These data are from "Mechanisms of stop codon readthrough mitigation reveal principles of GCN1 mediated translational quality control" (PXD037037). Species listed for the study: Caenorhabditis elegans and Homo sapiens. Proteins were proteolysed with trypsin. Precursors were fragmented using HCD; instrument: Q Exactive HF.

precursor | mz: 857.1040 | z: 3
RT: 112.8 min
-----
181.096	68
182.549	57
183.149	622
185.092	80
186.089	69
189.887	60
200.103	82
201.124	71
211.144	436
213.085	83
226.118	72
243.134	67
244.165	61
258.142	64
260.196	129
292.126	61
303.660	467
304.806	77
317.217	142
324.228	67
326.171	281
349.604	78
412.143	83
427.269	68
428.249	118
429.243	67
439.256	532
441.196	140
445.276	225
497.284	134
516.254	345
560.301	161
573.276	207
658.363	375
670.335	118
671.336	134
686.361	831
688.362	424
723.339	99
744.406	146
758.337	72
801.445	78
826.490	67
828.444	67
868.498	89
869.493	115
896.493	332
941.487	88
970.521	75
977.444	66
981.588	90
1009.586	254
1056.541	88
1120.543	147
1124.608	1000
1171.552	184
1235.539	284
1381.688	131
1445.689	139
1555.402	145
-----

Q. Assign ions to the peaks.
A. 183.15 [int IP-CO], 185.09 [int PD-CO], 211.14 [int IP], 213.09 [int PD], 260.20 [y(2)], 317.22 [y(3)], 324.23 [int IPL], 326.17 [int LDP], 428.25 [y(4)-NH3], 439.26 [int PLLD], 441.20 [int DPID], 445.28 [y(4)], 516.25 [b(4)], 560.30 [y(5)], 573.28 [b(5)], 658.36 [a(6)], 671.34 [y(6)-NH3], 686.36 [b(6)], 688.36 [y(6)], 723.34 [y(13)++], 801.45 [y(7)], 868.50 [a(8)], 896.49 [b(8)], 981.59 [a(9)], 1009.59 [b(9)], 1124.61 [b(10)], 1171.55 [y(11)-CH4SO], 1235.54 [y(11)], 1381.69 [y(13)-CH4SO], 1445.69 [y(13)]

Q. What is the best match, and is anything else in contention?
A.
  RFPDGIPLLDPIDDM(ox)GIQDQGLK 99%

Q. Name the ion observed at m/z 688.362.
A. m/z 688.362 is y(6): the last 6 residues (QDQGLK), charge 1+.

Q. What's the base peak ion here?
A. Peak m/z 1124.608 -> b(10): the first 10 residues (RFPDGIPLLD), charge 1+.

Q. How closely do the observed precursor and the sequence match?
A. The calculated value is m/z 857.1037, and the resulting error is +0.3 ppm.